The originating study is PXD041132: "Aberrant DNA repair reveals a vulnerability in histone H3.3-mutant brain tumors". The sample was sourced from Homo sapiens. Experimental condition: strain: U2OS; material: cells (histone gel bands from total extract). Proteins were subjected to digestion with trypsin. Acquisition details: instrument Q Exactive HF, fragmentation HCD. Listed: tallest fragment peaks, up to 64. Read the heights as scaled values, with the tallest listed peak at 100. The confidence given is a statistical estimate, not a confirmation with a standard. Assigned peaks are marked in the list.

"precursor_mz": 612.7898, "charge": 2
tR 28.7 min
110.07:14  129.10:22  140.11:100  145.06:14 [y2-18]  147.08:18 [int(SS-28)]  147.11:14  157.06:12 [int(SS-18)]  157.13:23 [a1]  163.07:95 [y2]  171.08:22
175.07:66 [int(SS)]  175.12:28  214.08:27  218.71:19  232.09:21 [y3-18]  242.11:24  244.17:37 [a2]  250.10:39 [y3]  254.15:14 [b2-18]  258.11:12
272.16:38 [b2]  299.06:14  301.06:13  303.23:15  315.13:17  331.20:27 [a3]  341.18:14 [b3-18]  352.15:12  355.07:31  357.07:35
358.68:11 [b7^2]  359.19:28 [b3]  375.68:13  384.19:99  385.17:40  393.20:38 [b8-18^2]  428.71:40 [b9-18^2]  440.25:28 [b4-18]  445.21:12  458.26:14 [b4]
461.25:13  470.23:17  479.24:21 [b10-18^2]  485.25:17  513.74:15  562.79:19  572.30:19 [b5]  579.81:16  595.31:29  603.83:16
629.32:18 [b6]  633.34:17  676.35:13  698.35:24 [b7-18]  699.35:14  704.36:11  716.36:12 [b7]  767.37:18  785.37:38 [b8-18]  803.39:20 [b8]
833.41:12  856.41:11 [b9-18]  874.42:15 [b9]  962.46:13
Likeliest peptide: K(prop)SSVNGSSATSSG
ID confidence: fair
Also possible: (prop)-KSSVNGSSATSSG, speculative
The fragments leave the site open.
Protein match: Polycomb complex protein BMI-1 (BMI1, P35226)